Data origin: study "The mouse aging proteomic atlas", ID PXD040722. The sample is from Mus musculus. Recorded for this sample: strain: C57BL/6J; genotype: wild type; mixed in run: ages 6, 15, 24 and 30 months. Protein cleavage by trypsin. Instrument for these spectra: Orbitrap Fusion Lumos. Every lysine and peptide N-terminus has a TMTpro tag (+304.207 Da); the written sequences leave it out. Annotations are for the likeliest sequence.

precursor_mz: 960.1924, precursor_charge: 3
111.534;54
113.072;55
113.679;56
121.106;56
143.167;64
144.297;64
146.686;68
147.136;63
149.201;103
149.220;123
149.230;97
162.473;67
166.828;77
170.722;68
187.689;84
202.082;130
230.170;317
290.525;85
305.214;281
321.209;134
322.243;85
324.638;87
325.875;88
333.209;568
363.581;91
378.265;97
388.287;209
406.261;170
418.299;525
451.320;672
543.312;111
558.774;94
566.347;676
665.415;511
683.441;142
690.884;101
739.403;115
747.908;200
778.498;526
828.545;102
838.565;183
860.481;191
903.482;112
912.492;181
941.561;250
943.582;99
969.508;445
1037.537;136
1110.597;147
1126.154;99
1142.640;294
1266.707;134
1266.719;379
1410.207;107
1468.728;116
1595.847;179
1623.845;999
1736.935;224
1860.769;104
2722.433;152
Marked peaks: 1623.845 b10, 566.347 y2, 451.320 y1, 333.209 y3²⁺, 778.498 y4, 665.415 y3, 969.508 b13²⁺, 1266.719 b6, 1142.640 y7, 305.214 tag ion, 941.561 y5, 1736.935 b11, 747.908 b9²⁺, 838.565 b2, 912.492 b12²⁺, 1595.847 a10, 406.261 b1, 202.082 internal SN, 903.482 b12-H2O²⁺, 690.884 b8²⁺, 378.265 a1
Best hit: TKPESDGGNEISNYLVDK (0.99)
Chemical formula: C107[13C]21H207N25[15N]6O42
Matched intensity: 61%
Organism: Mus musculus